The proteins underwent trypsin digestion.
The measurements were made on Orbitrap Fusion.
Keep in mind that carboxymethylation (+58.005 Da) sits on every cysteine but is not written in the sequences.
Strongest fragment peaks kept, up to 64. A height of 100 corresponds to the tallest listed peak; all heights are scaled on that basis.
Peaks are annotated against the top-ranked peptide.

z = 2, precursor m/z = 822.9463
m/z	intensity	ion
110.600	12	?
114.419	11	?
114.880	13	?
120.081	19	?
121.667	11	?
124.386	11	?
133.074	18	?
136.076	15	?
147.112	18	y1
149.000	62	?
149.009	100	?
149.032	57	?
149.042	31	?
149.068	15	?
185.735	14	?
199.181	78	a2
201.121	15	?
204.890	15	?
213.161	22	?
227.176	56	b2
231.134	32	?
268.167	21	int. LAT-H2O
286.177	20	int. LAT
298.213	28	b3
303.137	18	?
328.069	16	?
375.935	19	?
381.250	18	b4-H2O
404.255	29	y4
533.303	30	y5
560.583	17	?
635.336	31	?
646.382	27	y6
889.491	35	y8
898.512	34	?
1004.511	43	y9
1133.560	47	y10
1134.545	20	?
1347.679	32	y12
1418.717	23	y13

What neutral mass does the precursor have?
By the relation M = (m/z − 1.00728) × 2, M is 1643.878 Da.

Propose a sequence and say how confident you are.
ILATLEDGWLEGSLK, 0.99

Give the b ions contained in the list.
b2 and b3.